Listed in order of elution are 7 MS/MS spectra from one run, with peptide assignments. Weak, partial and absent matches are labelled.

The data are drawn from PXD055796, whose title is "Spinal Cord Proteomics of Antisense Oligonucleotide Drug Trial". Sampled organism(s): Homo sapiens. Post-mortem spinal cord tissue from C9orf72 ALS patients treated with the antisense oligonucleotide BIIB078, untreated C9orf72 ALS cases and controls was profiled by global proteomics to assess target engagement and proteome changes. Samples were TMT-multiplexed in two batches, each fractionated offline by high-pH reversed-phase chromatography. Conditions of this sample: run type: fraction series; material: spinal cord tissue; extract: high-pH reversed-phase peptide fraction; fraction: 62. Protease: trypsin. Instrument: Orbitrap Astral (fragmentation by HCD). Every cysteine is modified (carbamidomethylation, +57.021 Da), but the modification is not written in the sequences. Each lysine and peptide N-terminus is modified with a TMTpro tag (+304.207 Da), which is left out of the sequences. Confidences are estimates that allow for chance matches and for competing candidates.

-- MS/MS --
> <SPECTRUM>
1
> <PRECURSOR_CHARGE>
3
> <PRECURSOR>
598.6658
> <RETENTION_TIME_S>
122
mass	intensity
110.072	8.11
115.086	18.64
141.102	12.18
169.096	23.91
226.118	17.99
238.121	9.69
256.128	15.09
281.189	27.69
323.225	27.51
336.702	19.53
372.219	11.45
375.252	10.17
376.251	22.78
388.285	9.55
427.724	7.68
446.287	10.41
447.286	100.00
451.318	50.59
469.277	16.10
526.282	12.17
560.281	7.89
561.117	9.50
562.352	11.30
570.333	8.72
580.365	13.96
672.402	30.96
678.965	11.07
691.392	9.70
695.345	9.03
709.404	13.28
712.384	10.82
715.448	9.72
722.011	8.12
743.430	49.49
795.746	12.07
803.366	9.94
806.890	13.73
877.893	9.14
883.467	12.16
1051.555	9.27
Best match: AAPQAPASSEEK, 0.99
Chemical formula: C65[13C]14H130N16[15N]4O26; Share of listed intensity explained: 58%; Termini: one end was not made by the enzyme
Marked peaks:
141.102 internal-AP-CO
169.096 internal-AP
226.118 internal-PQ
256.128 internal-PAS
376.251 b1
447.286 b2
451.318 y1
526.282 y7(2+)
562.352 y2-H2O
580.365 y2
672.402 b4
691.392 y3-H2O
709.404 y3
743.430 b5
883.467 y5
1051.555 y7

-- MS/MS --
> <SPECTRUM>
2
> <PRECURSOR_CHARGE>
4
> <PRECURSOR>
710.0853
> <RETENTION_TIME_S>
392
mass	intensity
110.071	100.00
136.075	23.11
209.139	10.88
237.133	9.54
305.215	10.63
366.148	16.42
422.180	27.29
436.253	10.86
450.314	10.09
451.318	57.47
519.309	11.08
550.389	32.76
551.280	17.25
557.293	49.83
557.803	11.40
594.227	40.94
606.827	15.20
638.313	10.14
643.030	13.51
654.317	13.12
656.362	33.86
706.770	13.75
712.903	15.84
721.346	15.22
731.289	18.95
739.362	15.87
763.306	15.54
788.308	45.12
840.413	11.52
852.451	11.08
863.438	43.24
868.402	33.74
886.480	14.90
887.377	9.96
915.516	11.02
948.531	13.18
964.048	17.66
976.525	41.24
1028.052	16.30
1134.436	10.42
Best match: VDSAEGLHVVLYDCSVGHGDCSR picked at isotope +1, 0.99
Chemical formula: C112[13C]7H187N33[15N]2O41S2; Share of listed intensity explained: 64%
Marked peaks:
110.071 Imm-H
136.075 Imm-Y
209.139 internal-HV-CO
237.133 internal-HV
305.215 cleaved tag
366.148 y6(2+)
422.180 y3
519.309 b2
557.293 b8(2+)
594.227 y5
606.827 b9(2+)
656.362 b10(2+)
706.770 y12(2+)
712.903 b11(2+)
731.289 y6
763.306 y13(2+)
788.308 y7
863.438 b6
887.377 y8
948.531 a7
976.525 b7
1134.436 y10

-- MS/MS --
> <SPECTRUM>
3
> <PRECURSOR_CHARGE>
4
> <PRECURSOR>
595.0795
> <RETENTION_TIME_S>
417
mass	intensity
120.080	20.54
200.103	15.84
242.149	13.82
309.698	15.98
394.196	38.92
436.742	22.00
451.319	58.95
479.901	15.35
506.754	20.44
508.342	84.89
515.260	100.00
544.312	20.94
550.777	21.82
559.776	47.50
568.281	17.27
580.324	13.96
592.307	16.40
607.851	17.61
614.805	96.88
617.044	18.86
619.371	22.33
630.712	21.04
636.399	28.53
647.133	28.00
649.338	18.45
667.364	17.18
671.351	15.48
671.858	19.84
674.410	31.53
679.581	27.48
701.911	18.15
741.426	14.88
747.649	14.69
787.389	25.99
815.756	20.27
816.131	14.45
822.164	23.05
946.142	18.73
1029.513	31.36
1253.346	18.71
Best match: THEDIEAQ[Deamidated]IREIQGK picked at isotope +1, 0.50; alternatively THEDIEAQIREIQ[Deamidated]GK picked at isotope +1, 0.30; alternatively THEDIEAQIREIQGK picked at isotope +2, 0.10
Marked peaks, assuming the first:
242.149 internal-IQ
394.196 b4(2+)
451.319 y1
508.342 y2
515.260 b6(2+)
550.777 b7(2+)
619.371 y3-NH3
636.399 y3
674.410 y9(2+)
787.389 b4
1029.513 b6

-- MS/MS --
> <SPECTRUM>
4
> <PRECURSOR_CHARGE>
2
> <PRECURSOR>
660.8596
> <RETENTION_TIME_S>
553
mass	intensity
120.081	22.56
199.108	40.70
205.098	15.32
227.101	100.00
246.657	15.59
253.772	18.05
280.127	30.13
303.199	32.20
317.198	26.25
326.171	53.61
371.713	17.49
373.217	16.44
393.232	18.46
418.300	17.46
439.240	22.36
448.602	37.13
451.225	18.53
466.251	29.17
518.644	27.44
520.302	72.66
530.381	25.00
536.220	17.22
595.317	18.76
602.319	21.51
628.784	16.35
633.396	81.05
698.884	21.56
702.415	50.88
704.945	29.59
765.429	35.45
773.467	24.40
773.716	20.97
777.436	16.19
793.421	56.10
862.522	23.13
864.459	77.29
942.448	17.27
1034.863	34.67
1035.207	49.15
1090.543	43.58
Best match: NTLCAPEVI, 0.98
Chemical formula: C51[13C]7H98N12[15N]2O18S; Share of listed intensity explained: 32%; Termini: one end was not made by the enzyme
Marked peaks:
326.171 internal-PEV
520.302 b2
633.396 b3
765.429 a4
793.421 b4
864.459 b5
1090.543 b7

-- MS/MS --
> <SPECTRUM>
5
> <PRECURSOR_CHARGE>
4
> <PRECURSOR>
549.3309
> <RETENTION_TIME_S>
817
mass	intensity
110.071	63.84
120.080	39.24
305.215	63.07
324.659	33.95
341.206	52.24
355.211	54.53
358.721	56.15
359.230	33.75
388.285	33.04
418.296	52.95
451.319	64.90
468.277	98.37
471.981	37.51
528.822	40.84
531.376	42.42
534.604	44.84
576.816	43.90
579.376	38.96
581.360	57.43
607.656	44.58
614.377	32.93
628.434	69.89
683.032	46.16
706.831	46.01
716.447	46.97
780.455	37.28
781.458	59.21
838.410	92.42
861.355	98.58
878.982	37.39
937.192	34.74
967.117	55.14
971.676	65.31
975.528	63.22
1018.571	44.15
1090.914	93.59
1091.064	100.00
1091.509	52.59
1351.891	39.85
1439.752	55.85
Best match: YLQALLNAVSVHQK picked at isotope +2, 0.90
Chemical formula: C88[13C]14H168N22[15N]4O26; Share of listed intensity explained: 25%
Marked peaks:
110.071 Imm-H
305.215 cleaved tag
358.721 y3(2+)
451.319 y1
468.277 b1
579.376 y2
581.360 b2
780.455 b4
781.458 b4+i

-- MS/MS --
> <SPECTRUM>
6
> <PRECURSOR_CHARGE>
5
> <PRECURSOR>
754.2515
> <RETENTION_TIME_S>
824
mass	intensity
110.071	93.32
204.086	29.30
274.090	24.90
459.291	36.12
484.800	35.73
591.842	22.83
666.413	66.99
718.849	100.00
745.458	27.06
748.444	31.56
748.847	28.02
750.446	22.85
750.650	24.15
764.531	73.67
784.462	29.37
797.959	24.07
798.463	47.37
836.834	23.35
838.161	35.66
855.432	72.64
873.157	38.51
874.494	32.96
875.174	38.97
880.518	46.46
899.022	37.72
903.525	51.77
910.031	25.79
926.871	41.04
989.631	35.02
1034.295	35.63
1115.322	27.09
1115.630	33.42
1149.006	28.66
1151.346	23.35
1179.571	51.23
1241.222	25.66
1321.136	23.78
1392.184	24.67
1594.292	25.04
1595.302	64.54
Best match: IFTPLLHQIELEKPKPIPYIYGSR picked at isotope +2, 0.60; alternatively something else, 0.40
Marked peaks:
110.071 Imm-H
666.413 b3
745.458 b4-H2O
750.446 precursor-NH3(5+)
750.650 precursor-NH3(5+)+i
797.959 y11(2+)
798.463 y11(2+)+i
855.432 y7
880.518 y17(3+)
989.631 b6

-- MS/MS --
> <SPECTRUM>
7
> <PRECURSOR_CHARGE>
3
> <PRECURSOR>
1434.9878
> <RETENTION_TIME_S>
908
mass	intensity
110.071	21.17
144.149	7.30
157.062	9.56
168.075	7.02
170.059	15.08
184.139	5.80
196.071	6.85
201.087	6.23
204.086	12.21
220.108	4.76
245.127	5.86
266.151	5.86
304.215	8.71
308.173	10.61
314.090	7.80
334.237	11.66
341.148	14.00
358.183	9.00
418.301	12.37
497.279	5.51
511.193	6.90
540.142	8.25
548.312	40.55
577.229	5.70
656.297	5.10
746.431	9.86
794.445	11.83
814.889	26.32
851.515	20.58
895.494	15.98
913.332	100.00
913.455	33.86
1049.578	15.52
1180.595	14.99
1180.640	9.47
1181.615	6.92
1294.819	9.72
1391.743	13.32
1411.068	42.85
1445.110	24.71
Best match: GWVFTPGVDDAESECGLDNFGDFDWVIENHGVEQR picked at isotope +2, 0.60; alternatively something else, 0.40
Marked peaks:
110.071 Imm-H
334.237 a1
548.312 b2
794.445 b4
814.889 y13(2+)
895.494 b5
1049.578 b7
1180.595 y10